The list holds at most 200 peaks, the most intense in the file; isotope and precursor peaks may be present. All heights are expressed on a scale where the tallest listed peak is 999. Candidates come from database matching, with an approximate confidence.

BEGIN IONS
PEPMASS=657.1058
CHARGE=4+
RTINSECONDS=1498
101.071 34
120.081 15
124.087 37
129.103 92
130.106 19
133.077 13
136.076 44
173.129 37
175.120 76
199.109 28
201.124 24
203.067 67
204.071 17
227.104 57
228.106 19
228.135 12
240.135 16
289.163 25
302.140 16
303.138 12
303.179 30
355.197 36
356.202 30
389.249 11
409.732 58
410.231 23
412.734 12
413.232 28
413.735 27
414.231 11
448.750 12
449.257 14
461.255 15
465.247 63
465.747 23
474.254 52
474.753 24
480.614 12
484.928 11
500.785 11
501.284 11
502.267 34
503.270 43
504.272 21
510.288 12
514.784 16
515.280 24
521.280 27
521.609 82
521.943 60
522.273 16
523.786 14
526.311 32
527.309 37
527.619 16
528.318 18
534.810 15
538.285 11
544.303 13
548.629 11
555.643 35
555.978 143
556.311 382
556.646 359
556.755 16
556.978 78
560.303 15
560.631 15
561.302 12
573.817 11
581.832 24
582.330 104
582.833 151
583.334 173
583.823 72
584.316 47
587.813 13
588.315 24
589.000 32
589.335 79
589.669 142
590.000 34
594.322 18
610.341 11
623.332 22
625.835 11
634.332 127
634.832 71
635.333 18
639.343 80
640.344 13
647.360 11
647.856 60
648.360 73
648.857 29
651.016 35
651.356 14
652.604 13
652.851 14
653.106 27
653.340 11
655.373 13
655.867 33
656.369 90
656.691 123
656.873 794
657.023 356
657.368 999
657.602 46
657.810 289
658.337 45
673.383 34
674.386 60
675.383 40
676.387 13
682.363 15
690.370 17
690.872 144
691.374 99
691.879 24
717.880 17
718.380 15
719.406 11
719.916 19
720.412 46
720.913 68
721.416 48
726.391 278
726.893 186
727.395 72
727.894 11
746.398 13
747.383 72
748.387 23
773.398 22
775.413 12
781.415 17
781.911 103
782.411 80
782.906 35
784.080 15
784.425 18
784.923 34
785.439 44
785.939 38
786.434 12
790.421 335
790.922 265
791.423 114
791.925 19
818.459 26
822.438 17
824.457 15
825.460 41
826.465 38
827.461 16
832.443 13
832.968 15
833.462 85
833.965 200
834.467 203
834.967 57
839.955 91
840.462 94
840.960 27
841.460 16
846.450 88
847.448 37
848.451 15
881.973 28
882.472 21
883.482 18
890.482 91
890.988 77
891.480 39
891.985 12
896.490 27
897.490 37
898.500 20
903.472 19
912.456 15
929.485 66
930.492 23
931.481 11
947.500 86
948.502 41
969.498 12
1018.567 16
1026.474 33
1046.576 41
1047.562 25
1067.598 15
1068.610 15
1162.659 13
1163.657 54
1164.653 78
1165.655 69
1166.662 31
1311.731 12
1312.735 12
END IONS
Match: YLREQGVTVQALTHEVVRNEQR (0.99)
PTMs: none; Error: +6.0 ppm; Intensity explained: 30%; Bond coverage: 10 of 21; Neutral mass: 2624.394 Da; Order not shown by the fragments: Y1-G6, T13-H14, E15-E20
Ion assignments:
| m/z | ion |
|---|---|
| 101.071 | Imm-Q |
| 136.076 | Imm-Y |
| 175.120 | y1 |
| 303.179 | y2 |
| 465.247 | b8-H2O^2+ |
| 465.747 | b8-H2O^2+ 13C |
| 474.254 | b8^2+ |
| 474.753 | b8^2+ 13C |
| 514.784 | b9-H2O^2+ |
| 515.280 | y8^2+ |
| 523.786 | b9^2+ |
| 560.303 | y14^3+ |
| 587.813 | b10^2+ |
| 623.332 | b11^2+ |
| 634.332 | y10^2+ |
| 634.832 | y10^2+ 13C |
| 635.333 | y10^2+ 13C2 |
| 652.604 | precursor-H2O^4+ |
| 652.851 | precursor-NH3^4+ |
| 653.106 | precursor-NH3^4+ 13C |
| 682.363 | y11-NH3^2+ |
| 690.872 | y11^2+ |
| 691.374 | y11^2+ 13C |
| 691.879 | y11^2+ 13C2 |
| 717.880 | y12-NH3^2+ |
| 718.380 | y12-NH3^2+ 13C |
| 726.391 | y12^2+ |
| 726.893 | y12^2+ 13C |
| 727.395 | y12^2+ 13C2 |
| 727.894 | y12^2+ 13C3 |
| 747.383 | b6 |
| 748.387 | b6 13C |
| 781.415 | y13-H2O^2+ |
| 781.911 | y13-NH3^2+ |
| 782.411 | y13-NH3^2+ 13C |
| 790.421 | y13^2+ |
| 790.922 | y13^2+ 13C |
| 791.423 | y13^2+ 13C2 |
| 791.925 | y13^2+ 13C3 |
| 818.459 | a7 |
| 839.955 | y14^2+ |
| 840.462 | y14^2+ 13C |
| 840.960 | y14^2+ 13C2 |
| 841.460 | y14^2+ 13C3 |
| 846.450 | b7 |
| 847.448 | b7 13C |
| 848.451 | b7 13C2 |
| 881.973 | y15-NH3^2+ |
| 882.472 | y15-NH3^2+ 13C |
| 890.482 | y15^2+ |
| 890.988 | y15^2+ 13C |
| 929.485 | b8-H2O |
| 930.492 | b8-H2O 13C |
| 947.500 | b8 |
| 948.502 | b8 13C |
| 1018.567 | a9 |
| 1046.576 | b9 |

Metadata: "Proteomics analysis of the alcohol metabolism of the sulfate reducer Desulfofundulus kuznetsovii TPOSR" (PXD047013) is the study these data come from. In terms of species, the sample is from Desulfofundulus sp. TPOSR. The study asks which enzymes a newly isolated thermophilic sulfate reducer uses to oxidise methanol, since its methyl transferase operon is incomplete. Cells were grown with sulfate and methanol, ethanol or lactate as electron donor, in medium with or without cobalt and vitamin B12, and whole-cell proteomes were compared by label-free quantification. Conditions of this sample: strain: TPOSR (DSM 110707); genome: GCF_011393055.1; material: cells; treatment: lactate (20 mM) as electron donor; time: mid-exponential phase. Peptides were produced with trypsin as the protease. Fragmentation was carried out by HCD, with Orbitrap Exploris 480 as the instrument.